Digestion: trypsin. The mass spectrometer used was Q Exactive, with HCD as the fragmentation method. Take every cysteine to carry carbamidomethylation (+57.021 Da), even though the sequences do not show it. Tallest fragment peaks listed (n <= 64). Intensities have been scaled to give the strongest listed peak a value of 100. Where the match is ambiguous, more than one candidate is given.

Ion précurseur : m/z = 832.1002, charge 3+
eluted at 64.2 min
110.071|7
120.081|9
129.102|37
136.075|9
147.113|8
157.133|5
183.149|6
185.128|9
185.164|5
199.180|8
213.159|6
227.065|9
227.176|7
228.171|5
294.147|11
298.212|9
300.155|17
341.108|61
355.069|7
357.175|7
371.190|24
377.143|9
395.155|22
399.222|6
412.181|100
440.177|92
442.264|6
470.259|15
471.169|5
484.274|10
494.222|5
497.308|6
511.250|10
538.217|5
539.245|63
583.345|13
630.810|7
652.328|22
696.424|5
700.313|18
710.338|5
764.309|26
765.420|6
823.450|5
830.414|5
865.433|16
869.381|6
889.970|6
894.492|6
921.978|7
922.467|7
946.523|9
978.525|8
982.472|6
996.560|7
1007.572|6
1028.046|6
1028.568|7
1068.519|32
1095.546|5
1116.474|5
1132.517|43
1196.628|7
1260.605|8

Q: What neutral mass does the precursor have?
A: 2493.279 Da. Working: subtract the proton mass 1.00728 from the m/z, then multiply by 3.

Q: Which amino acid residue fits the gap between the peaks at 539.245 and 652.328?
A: A residue mass of 113.084, that of leucine or isoleucine (L/I), matches the observed gap of 113.083.

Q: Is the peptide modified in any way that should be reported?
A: Yes - cyclisation to pyroglutamate on the N-terminus and oxidation on M22.

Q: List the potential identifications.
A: {"(pyro)-QDNVVLIALDAVKPGTLPEDEM(ox)K": "high"}

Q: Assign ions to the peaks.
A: y1-H2O = 129.102, y1 = 147.113, IA-CO internal = 157.133, IA internal = 185.128, VL-CO internal = 185.164, LI-CO internal = 199.180, VL internal = 213.159, b2 = 227.065, LI internal = 227.176, VK internal = 228.171, y2 = 294.147, LIA internal = 298.212, ALD internal = 300.155, b3 = 341.108, ALDA internal = 371.190, LDAV internal = 399.222, a4 = 412.181, b4 = 440.177, PEDE internal = 471.169, a5 = 511.250, y4 = 538.217, b5 = 539.245, y11++ = 630.810, b6 = 652.328, y6-CH4SO = 700.313, y6 = 764.309, b7 = 765.420, y16++ = 865.433, y17++ = 921.978, y18-CH4SO++ = 946.523, y18++ = 978.525, y19++ = 1028.046, y10-CH4SO = 1068.519, y10 = 1132.517, y11 = 1260.605

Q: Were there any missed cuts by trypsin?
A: Zero.